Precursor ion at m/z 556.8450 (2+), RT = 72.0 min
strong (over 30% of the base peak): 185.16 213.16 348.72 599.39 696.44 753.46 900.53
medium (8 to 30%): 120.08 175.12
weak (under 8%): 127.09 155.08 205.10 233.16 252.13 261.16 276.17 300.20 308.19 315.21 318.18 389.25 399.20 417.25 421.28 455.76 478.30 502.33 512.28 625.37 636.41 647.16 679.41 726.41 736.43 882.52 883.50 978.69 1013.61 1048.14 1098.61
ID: VLFGPPLLTR, confident, 99%
Modifications: none
Molecular formula: C54H89N13O12
Calculated monoisotopic mass: 1111.6754 Da
Matched intensity: 96%
Bond coverage: 9 of 9
Protein match: Stromal interaction molecule 1 (STIM1, Q13586)
Residues: 198-207
Protein's organism: Homo sapiens
Observed mass: 1111.675 Da
Order not shown by the fragments: none
Marked peaks: 900.53 (y8), 753.46 (y7), 185.16 (a2), 696.44 (y6), 348.72 (y6^2+), 599.39 (y5), 213.16 (b2), 120.08 (imm. F), 175.12 (y1), 300.20 (y5^2+), 233.16 (internal-LF-CO), 679.41 (y6-NH3), 1013.61 (y9), 389.25 (y3), 736.43 (y7-NH3), 502.33 (y4), 205.10 (internal-FG), 155.08 (internal-GP), 127.09 (internal-GP-CO), 276.17 (y2), 421.28 (internal-PPLL), 883.50 (y8-NH3), 261.16 (internal-LF), 882.52 (y8-H2O), 308.19 (internal-PPL), 417.25 (b4), 318.18 (internal-LFG), 252.13 (internal-GPP), 399.20 (internal-FGPP)

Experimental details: Source species: Homo sapiens. Sample conditions: clinical group: histologically normal; time: adult; material: platelets; extract: SDS-PAGE gel protein fractionation; method: gel fractionation, LTQ Orbitrap Elite; fraction: 10. Which fragmentation method? HCD.